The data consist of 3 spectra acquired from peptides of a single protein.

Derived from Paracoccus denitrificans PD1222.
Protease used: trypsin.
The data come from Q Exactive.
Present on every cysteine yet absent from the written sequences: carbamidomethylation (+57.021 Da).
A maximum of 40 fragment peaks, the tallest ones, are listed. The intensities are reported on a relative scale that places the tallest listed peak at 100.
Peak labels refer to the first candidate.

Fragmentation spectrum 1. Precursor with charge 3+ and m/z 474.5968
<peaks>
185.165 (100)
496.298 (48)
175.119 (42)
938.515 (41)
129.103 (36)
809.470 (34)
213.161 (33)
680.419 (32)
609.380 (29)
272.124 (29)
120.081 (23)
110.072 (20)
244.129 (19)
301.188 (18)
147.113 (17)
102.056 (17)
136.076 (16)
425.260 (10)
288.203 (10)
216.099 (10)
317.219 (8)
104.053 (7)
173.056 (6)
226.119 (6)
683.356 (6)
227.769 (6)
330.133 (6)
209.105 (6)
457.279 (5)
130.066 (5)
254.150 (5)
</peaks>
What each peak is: {"175.12": "y1 +R", "288.20": "y2 +I", "425.26": "y3 +H", "496.30": "y4 +A", "609.38": "y5 +I", "680.42": "y6 +A", "809.47": "y7 +E", "938.52": "y8 +E", "213.16": "b2 +LV", "185.17": "a2", "173.06": "int. DG", "209.11": "int. AH", "272.12": "int. VDG", "102.06": "immonium E", "110.07": "immonium H"}
Peptide: LVDGVEEAIAHIR (confident, 99%)

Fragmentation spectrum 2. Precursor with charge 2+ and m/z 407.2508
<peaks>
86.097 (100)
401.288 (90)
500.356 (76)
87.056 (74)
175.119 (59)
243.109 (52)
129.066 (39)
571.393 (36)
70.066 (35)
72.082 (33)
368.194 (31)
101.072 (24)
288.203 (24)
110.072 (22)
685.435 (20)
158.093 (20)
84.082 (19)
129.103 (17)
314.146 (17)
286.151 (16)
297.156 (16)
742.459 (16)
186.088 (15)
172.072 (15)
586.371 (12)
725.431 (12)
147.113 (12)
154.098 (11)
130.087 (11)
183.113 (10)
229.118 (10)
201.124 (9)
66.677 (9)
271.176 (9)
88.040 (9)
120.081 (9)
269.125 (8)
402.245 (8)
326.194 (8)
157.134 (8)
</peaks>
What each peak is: {"175.12": "y1 +R", "288.20": "y2 +L", "401.29": "y3 +I", "500.36": "y4 +V", "571.39": "y5 +A", "685.44": "y6 +N", "742.46": "y7 +G", "129.07": "b2 +AG", "243.11": "b3 +N", "314.15": "b4 +A", "158.09": "y1-NH3", "271.18": "y2-NH3", "725.43": "y7-NH3", "101.07": "a2", "286.15": "a4", "172.07": "int. GN", "186.09": "int. NA", "72.08": "immonium V", "86.10": "immonium L/I", "87.06": "immonium N"}
Peptide: AGNAVILR (confident, 99%)

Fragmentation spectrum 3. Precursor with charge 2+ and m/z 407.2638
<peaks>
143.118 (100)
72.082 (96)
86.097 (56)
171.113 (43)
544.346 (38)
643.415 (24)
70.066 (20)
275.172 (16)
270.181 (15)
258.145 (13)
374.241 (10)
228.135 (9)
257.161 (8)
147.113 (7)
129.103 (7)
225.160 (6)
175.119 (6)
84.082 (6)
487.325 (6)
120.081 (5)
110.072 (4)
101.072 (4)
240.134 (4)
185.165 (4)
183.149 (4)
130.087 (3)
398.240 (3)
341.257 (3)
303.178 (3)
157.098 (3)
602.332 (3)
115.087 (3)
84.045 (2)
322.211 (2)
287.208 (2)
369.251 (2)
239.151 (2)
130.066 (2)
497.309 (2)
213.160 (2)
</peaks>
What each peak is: {"147.11": "y1 +K", "275.17": "y2 +Q", "374.24": "y3 +V", "487.33": "y4 +L", "544.35": "y5 +G", "643.42": "y6 +V", "322.21": "y6^2", "171.11": "b2 +GL", "270.18": "b3 +V", "129.10": "y1-H2O", "130.09": "y1-NH3", "257.16": "y2-H2O", "258.15": "y2-NH3", "143.12": "a2", "157.10": "int. VG", "185.17": "int. LV-CO", "213.16": "int. LV", "228.14": "int. VQ", "369.25": "int. VGLV", "398.24": "int. GLVQ", "72.08": "immonium V", "84.05": "immonium Q-NH3", "84.08": "immonium K-NH3", "86.10": "immonium L/I", "101.07": "immonium Q"}
Peptide: GLVGLVQK (confident, 99%)

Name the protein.
Gamma-glutamyl phosphate reductase (proA, A1BAM3).

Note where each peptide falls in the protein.
AGNAVILR (147-154), GLVGLVQK (215-222), LVDGVEEAIAHIR (328-340).

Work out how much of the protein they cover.
That is 29 of 423 residues, so 7%.